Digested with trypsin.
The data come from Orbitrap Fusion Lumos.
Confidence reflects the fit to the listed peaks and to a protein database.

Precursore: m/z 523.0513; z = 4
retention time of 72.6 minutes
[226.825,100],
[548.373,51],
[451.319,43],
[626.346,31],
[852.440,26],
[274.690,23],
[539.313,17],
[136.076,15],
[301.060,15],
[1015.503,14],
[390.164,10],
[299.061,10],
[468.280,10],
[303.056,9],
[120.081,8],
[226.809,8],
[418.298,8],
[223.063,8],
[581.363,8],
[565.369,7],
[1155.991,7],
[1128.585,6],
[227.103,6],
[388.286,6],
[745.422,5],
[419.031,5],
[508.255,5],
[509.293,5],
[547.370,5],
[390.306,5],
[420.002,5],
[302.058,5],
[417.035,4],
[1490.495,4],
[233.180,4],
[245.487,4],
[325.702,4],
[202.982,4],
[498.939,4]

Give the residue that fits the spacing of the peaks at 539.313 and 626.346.
The gap amounts to 87.033; the matching residue is serine (S) at residue mass 87.032.

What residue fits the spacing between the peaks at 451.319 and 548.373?
Delta = 97.054; match: proline (P) (residue mass 97.053).

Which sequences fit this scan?
(tmtpro)-YASPEYIQATLPK(tmtpro) - 0.99

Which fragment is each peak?
immonium Y 136.076; internal-PE 227.103; y2^2 274.690; internal-PEY 390.164; y1 451.319; b1 468.280; b2 539.313; y2 548.373; b3 626.346; b5 852.440; b6 1015.503; b7 1128.585

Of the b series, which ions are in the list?
b1, b2, b3, b5, b6 and b7.

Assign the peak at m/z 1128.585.
The annotation at m/z 1128.585 is b7, which stands for the first 7 residues (YASPEYI), charge 1+.